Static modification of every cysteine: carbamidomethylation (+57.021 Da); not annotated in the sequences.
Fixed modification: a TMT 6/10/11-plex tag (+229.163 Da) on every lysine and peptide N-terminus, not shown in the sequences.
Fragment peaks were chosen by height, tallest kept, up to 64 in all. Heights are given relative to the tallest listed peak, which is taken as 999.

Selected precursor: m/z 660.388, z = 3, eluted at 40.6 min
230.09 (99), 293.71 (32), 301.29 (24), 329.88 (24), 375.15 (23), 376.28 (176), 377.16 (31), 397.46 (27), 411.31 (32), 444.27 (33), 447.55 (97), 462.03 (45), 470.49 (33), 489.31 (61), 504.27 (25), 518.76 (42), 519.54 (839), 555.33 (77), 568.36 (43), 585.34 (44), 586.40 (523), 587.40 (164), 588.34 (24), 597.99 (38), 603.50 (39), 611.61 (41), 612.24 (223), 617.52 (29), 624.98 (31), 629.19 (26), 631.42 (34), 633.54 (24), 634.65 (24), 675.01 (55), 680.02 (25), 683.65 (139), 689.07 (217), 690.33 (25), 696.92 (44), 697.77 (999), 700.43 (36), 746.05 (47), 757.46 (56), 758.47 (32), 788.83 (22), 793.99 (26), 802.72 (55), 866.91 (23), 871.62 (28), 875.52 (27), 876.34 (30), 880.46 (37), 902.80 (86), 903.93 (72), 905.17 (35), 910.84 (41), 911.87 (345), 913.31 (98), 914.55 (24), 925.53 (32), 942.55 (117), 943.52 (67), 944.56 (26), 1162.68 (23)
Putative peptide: AKYTDANGNPIK
Confidence: 99%
Close rivals: none close
Mods: only the fixed ones; Monoisotopic mass: 1978.1456 Da; Matched intensity: 63%; Bond coverage: 8 of 11; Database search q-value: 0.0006; Protein match: HMG box domain-containing protein (PECAL_4P11600, A0A8J2WYT3); Residues: 53-64; Protein's organism: Pelagomonas calceolata; Precursor neutral mass: 1978.142 Da
Fragment assignments:
230.09 99 ?
293.71 32 y3^2+
301.29 24 b1
329.88 24 ?
375.15 23 ?
376.28 176 y1
377.16 31 y1 M+1
397.46 27 ?
411.31 32 ?
444.27 33 ?
447.55 97 ?
462.03 45 ?
470.49 33 ?
489.31 61 y2
504.27 25 ?
518.76 42 ?
519.54 839 b5^2+
555.33 77 ?
568.36 43 y3-H2O
585.34 44 ?
586.40 523 y3
587.40 164 y3 M+1
588.34 24 ?
597.99 38 ?
603.50 39 ?
611.61 41 ?
612.24 223 b7^2+
617.52 29 ?
624.98 31 ?
629.19 26 ?
631.42 34 ?
633.54 24 ?
634.65 24 ?
675.01 55 ?
680.02 25 ?
683.65 139 ?
689.07 217 b9-NH3^2+
690.33 25 ?
696.92 44 ?
697.77 999 b9^2+
700.43 36 y4
746.05 47 b10^2+
757.46 56 y5
758.47 32 y5 M+1
788.83 22 ?
793.99 26 ?
802.72 55 ?
866.91 23 ?
871.62 28 y6
875.52 27 ?
876.34 30 ?
880.46 37 ?
902.80 86 ?
903.93 72 ?
905.17 35 ?
910.84 41 ?
911.87 345 ?
913.31 98 ?
914.55 24 ?
925.53 32 y7-NH3
942.55 117 y7
943.52 67 y7 M+1
944.56 26 ?
1162.68 23 ?

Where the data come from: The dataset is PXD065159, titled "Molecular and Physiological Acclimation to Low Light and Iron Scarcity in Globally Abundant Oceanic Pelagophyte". organism=Pelagomonas calceolata. The sample: strain: CCMP1756; material: cells; medium: Aquil synthetic seawater; mixed conditions: iron replete, deplete and resupply at high and low light, day and night, plus pooled reference; fraction: 4. The digesting enzyme was trypsin. Mass spectrometer: LTQ Orbitrap Velos. Fragmentation method: CID. Low-resolution MS/MS; allow 0.5 m/z on fragment masses.